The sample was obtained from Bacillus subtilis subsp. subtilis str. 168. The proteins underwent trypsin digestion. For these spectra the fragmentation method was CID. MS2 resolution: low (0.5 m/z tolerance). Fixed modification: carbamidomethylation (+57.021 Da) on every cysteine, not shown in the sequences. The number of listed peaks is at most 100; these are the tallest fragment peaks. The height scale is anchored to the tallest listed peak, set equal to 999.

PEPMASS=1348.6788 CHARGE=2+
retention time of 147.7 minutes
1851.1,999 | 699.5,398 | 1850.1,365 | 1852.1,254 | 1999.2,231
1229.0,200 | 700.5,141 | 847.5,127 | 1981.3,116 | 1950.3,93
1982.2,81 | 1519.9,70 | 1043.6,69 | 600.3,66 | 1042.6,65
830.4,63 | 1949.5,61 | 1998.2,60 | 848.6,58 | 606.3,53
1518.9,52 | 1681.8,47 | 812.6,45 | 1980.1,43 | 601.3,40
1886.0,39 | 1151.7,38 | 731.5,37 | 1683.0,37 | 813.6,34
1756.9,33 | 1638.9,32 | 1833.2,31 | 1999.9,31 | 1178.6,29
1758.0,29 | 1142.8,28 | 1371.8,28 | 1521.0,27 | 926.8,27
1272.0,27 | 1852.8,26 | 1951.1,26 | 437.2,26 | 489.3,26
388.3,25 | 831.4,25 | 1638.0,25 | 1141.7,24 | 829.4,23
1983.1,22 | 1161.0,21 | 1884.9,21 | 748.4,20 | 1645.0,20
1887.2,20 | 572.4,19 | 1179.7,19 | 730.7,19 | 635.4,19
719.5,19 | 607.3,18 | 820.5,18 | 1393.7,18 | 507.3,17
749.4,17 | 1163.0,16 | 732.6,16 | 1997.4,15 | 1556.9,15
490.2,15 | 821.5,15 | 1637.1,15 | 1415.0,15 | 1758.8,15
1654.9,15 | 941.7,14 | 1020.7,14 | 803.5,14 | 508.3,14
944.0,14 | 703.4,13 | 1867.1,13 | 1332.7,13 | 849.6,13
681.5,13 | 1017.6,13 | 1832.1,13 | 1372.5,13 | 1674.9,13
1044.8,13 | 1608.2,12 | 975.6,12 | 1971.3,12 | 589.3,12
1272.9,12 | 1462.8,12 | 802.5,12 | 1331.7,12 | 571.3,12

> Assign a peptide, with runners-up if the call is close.
QLPDYMVPAYFTEVTEIPLTPSGK
Confidence in the match: 0.99

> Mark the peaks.
y(4) (388.3) | b(4)-NH3 (437.2) | y(5) (489.3) | b(5)-NH3 (600.3) | y(7) (699.5) | y(7) isotope (700.5) | b(6)-NH3 (731.5) | b(6)-NH3 isotope (732.6) | b(6) (748.4) | y(8) (812.6) | b(7)-H2O (829.4) | b(7)-NH3 (830.4) | b(7)-NH3 isotope (831.4) | b(7) (847.5) | b(7) isotope (848.6) | y(10) (1042.6) | y(11) (1141.7) | b(10) (1178.6) | b(10) isotope (1179.7) | y(13) (1371.8) | y(14) (1518.9) | b(14) (1654.9) | y(15) (1681.8) | y(15) isotope (1683.0) | y(17) (1850.1) | b(16) (1884.9) | b(17)-H2O (1980.1)